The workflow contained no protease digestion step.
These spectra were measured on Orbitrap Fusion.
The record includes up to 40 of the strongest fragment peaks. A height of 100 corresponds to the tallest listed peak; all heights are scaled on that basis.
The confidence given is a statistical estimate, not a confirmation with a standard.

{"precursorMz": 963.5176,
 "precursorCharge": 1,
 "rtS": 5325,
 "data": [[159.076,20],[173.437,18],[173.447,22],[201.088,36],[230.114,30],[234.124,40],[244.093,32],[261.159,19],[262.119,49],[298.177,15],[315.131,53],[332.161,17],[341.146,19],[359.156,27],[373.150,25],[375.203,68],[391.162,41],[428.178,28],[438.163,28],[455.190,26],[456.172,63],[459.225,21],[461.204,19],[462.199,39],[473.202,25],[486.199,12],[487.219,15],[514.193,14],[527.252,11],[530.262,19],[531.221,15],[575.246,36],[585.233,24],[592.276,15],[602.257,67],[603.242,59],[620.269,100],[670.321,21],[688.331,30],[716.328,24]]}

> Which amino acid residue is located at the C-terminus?
Leucine or isoleucine, written L/I.

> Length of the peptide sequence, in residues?
It contains 9 residues.

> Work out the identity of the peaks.
ion	m/z
b2	159.076
b3	230.114
internal-AEN	315.131
b4-H2O	341.146
b4	359.156
internal-ENF-H2O	373.150
internal-NFL	375.203
internal-ENF	391.162
b5-H2O	455.190
b5-NH3	456.172
internal-AENF	462.199
b5	473.202
a6	592.276
b6-H2O	602.257
b6-NH3	603.242
b6	620.269
b7-NH3	716.328

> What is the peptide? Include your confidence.
SAAENFLVL (prob. 0.99)